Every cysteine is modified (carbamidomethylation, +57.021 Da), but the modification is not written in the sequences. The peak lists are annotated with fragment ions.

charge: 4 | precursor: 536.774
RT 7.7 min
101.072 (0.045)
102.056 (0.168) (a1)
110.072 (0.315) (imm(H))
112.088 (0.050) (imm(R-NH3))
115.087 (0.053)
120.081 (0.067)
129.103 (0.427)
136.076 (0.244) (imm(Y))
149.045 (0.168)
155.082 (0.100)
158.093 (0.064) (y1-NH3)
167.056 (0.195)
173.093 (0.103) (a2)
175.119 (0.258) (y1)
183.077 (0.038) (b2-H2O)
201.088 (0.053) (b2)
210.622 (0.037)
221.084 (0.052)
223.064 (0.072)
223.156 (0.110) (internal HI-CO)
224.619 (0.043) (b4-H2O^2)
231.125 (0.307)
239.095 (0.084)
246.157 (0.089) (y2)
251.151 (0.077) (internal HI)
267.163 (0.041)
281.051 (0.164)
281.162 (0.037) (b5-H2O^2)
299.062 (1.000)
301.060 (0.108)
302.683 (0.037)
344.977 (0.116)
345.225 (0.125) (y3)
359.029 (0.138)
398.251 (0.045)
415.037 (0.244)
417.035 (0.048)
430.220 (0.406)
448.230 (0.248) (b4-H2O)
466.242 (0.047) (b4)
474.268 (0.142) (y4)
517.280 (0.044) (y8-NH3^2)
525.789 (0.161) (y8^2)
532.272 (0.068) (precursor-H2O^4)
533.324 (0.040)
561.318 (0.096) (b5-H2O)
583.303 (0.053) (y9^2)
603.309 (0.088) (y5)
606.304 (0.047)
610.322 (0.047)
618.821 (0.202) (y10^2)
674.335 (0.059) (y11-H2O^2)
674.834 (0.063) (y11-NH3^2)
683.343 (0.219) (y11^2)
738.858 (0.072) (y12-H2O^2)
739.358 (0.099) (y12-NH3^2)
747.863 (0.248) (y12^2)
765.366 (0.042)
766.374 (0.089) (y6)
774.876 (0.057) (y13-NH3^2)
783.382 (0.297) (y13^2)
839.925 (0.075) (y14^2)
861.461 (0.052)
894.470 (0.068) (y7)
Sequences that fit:
  EAKHIAEEADRKYEEVAR [firm]
Mods: none
Molecular formula: C91H146N28O32
Calculated mass: 2143.0658 Da
Neutral mass: 2143.067 Da
Order not fixed by the main ion series: E1-A2, K3-H4

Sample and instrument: Biological source: Homo sapiens. Recorded for this sample: material: peripheral blood mononuclear cells; treatment: untreated control; extract: nuclear proteins; method: Q Exactive LC-MS/MS. The proteins underwent trypsin digestion. The peptide ions were fragmented by HCD.